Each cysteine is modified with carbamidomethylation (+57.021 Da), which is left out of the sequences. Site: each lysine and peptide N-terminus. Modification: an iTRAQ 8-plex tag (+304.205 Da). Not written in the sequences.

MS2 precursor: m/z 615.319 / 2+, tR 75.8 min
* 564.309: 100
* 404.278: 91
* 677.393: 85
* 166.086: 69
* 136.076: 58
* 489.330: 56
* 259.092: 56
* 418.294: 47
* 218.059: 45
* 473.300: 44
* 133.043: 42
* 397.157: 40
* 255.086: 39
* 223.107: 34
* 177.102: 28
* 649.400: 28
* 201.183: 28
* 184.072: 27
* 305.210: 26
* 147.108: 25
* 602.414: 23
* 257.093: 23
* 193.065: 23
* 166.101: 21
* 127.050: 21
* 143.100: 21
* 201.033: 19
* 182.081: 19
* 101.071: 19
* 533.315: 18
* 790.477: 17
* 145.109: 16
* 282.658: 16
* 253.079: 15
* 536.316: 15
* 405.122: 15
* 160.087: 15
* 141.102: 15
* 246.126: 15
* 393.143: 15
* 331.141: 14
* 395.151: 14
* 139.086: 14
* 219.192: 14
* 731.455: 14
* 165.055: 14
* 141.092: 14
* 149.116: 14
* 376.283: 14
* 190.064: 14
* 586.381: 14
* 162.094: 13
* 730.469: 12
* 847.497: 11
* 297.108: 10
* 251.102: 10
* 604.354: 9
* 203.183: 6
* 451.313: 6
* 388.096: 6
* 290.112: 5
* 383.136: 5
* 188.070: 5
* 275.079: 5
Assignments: 166.086 -> y1, 223.107 -> y2, 383.136 -> y3, 404.278 -> b1, 564.309 -> b2, 677.393 -> b3, 790.477 -> b4, 847.497 -> b5, 376.283 -> a1, 536.316 -> a2, 649.400 -> a3, 275.079 -> int GCG, 331.141 -> int IGC, 133.043 -> immonium C(cam), 305.210 -> cleaved tag
Putative peptide: VCLIGCGF
Posterior probability: 75%
Also possible: VCLLGCGF (prob. 25%)
Observed mass: 1228.623 Da

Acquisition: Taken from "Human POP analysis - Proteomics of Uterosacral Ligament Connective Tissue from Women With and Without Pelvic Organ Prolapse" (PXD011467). Sample origin: Homo sapiens. Sample details: material: uterosacral ligament connective tissue. Digestion protease: trypsin. Mass spectrometer: Q Exactive.